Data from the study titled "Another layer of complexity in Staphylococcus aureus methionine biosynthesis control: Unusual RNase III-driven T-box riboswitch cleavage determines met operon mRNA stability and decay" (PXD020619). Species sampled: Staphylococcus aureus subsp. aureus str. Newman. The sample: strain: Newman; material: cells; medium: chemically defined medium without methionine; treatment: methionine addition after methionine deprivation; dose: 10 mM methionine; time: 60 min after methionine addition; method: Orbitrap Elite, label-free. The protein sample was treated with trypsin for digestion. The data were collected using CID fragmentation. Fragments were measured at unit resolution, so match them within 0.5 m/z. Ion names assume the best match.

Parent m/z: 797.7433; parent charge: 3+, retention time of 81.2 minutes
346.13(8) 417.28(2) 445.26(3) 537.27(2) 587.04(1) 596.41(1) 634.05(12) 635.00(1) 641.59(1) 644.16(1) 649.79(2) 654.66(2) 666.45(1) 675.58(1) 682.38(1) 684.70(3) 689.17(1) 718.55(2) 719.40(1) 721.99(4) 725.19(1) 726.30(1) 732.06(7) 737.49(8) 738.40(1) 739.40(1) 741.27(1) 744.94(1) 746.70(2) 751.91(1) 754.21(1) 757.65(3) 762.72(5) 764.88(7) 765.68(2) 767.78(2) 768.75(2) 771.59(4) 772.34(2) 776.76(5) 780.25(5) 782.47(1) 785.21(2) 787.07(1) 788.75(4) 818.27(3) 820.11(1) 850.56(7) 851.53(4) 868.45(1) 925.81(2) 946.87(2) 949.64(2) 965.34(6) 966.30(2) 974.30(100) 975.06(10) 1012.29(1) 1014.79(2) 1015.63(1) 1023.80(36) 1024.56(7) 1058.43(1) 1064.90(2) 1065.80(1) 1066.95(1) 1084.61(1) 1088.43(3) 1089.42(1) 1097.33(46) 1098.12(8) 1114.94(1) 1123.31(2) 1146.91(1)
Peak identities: 737.49 -> y6+; 850.56 -> y7+; 654.66 -> y11++; 818.27 -> y14++; 925.81 -> y16++; 974.30 -> y17++; 1023.80 -> y18++; 1097.33 -> y19++; 346.13 -> b3+; 445.26 -> b4+; 757.65 -> b7+; 721.99 -> b13++; 771.59 -> b14++; 1123.31 -> b20++; 738.40 -> y6+ 13C; 851.53 -> y7+ 13C
Possible identities:
* VVM[+15.9949]VPNTPTEKDDVIAENYLK (very strong, 99%)
Modifications: oxidation on M3
Molecular formula: C105H171N25O36S
Calculated monoisotopic mass: 2390.2039 Da
Mass error: +1.7 ppm
Protein match: Ribulose-5-phosphate reductase (tarJ, A0A0H3K5U9)
Protein positions: 84-104
Species: Staphylococcus aureus
Measured neutral mass: 2390.208 Da
Order not shown by the fragments: N6-T7, P8-E10, K11-D13, A16-L20